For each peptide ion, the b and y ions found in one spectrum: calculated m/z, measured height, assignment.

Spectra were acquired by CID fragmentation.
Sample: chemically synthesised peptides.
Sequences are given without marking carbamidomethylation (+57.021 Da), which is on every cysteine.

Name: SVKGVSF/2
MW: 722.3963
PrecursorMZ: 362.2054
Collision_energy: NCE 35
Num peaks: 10
166.086 410 y1
187.108 300 b2
253.118 290 y2
279.666 20 b6^2
315.203 20 b3
372.224 30 b4
409.208 30 y4
471.293 300 b5
537.303 999 y5
558.325 529 b6

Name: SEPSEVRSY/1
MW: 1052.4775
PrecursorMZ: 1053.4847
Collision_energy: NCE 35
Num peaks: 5
524.283 210 y4
629.278 10 b6
785.379 100 b7
837.410 999 y7
872.411 30 b8

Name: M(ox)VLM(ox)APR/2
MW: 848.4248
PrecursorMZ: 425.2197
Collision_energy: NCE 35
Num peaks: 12
175.119 10 y1
247.111 290 b2
272.172 160 y2
302.168 50 y5^2
343.209 180 y3
351.702 20 y6^2
360.195 230 b3
490.244 350 y4
507.231 90 b4
578.268 70 b5
603.328 999 y5
702.397 50 y6

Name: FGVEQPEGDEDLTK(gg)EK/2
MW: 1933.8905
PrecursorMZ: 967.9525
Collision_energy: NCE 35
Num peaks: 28
304.166 20 b3
433.208 70 b4
518.293 60 y3
561.267 160 b5
619.341 90 y4
687.823 140 y11^2
732.425 90 y5
751.852 40 y12^2
787.362 60 b7
816.373 40 y13^2
830.378 10 b14^2
844.384 20 b8
847.452 60 y6
865.908 40 y14^2
894.418 20 y15^2
894.900 10 b15^2
959.411 90 b9
976.495 60 y7
1088.453 10 b10
1091.521 40 y8
1148.543 140 y9
1203.480 40 b11
1277.586 40 y10
1316.564 30 b12
1374.638 999 y11
1417.612 20 b13
1502.697 30 y12
1659.750 30 b14

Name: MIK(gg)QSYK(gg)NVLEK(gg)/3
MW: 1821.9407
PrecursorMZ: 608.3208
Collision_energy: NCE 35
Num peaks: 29
244.138 20 b3^2
245.132 180 b2
261.156 619 y1
301.679 10 y4^2
390.198 340 y2
433.215 40 b6^2
479.769 140 y6^2
487.270 270 b3
503.282 639 y3
554.284 330 b7^2
561.301 200 y7^2
602.351 30 y4
611.306 20 b8^2
615.328 70 b4
660.840 559 b9^2
668.846 110 y9^2
702.360 120 b5
716.394 350 y5
717.382 899 b10^2
781.903 819 b11^2
789.915 999 y10^2
846.457 280 y11^2
865.424 140 b6
958.532 80 y6
1107.562 40 b7
1121.595 10 y7
1208.627 20 y8
1221.604 10 b8
1320.673 20 b9

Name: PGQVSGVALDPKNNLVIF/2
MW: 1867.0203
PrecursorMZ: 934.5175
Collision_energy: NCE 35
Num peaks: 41
283.140 60 b3
382.208 140 b4
469.241 110 b5
526.262 80 b6
530.295 20 y9^2
575.317 40 b12^2
586.837 20 y10^2
605.366 20 y5
622.356 20 y11^2
625.330 390 b7
632.338 50 b13^2
671.890 80 y12^2
689.360 90 b14^2
696.367 330 b8
700.401 40 y13^2
719.409 60 y6
743.917 80 y14^2
745.902 140 b15^2
793.451 100 y15^2
795.436 460 b16^2
809.452 879 b9
847.504 140 y7
851.978 579 b17^2
857.480 130 y16^2
885.991 160 y17^2
924.479 989 b10
944.556 999 y8
1021.531 40 b11
1059.583 230 y9
1149.626 80 b12
1172.667 210 y10
1243.704 220 y11
1263.669 70 b13
1342.773 40 y12
1377.712 60 b14
1399.794 90 y13
1486.826 80 y14
1490.796 50 b15
1585.895 60 y15
1589.865 40 b16
1713.953 100 y16